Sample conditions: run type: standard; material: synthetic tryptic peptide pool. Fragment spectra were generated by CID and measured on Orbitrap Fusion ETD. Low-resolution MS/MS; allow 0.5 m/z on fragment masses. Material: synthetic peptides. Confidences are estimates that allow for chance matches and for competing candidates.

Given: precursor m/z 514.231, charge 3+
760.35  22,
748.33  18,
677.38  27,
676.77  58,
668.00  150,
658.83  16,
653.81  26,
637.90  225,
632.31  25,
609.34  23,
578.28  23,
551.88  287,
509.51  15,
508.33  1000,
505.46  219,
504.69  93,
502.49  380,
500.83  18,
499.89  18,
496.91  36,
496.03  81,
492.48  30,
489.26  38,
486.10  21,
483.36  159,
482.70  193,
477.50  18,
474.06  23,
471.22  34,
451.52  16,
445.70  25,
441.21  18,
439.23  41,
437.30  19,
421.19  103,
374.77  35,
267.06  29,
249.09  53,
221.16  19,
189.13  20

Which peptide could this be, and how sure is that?
* EHGDPQEGLHDHLG - 99%

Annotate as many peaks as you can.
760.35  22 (?),
748.33  18 (?),
677.38  27 (?),
676.77  58 (b12 2+),
668.00  150 (b12-H2O 2+),
658.83  16 (?),
653.81  26 (?),
637.90  225 (y12 2+),
632.31  25 (?),
609.34  23 (y11 2+),
578.28  23 (y5),
551.88  287 (y10 2+),
509.51  15 (?),
508.33  1000 (prec-H2O 3+),
505.46  219 (?),
504.69  93 (?),
502.49  380 (?),
500.83  18 (?),
499.89  18 (?),
496.91  36 (?),
496.03  81 (?),
492.48  30 (?),
489.26  38 (?),
486.10  21 (?),
483.36  159 (?),
482.70  193 (b9 2+),
477.50  18 (?),
474.06  23 (?),
471.22  34 (?),
451.52  16 (?),
445.70  25 (?),
441.21  18 (?),
439.23  41 (?),
437.30  19 (?),
421.19  103 (b4-H2O),
374.77  35 (y7 2+),
267.06  29 (b2),
249.09  53 (b2-H2O),
221.16  19 (?),
189.13  20 (y2)

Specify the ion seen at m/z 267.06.
The ion observed at m/z 267.06 is b2. It represents the first 2 residues (EH), charge 1+.

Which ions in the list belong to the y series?
y2, y5, y7, y10, y11 and y12.